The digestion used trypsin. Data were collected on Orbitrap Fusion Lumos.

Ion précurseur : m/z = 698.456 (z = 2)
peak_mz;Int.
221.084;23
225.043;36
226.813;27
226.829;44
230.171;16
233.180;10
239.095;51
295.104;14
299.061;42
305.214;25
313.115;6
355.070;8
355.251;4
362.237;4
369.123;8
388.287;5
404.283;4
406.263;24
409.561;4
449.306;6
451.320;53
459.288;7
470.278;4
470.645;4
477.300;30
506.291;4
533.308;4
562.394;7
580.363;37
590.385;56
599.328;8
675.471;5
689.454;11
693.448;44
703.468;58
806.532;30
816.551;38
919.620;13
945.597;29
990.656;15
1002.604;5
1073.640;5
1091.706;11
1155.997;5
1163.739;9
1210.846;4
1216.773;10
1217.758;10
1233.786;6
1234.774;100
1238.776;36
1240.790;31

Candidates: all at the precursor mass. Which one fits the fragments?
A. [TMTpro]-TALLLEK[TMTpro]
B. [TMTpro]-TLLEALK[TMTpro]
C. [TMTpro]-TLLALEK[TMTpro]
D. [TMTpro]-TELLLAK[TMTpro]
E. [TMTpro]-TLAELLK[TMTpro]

A, which is [TMTpro]-TALLLEK[TMTpro].

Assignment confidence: 99%
Explained peaks: 305.21: intact tag | 406.26: b1 | 449.31: a2 | 451.32: y1 | 459.29: b2-H2O | 477.30: b2 | 562.39: a3 | 580.36: y2 | 590.39: b3 | 675.47: a4 | 689.45: parent-H2O^2+ | 693.45: y3 | 703.47: b4 | 806.53: y4 | 816.55: b5 | 919.62: y5 | 945.60: b6 | 990.66: y6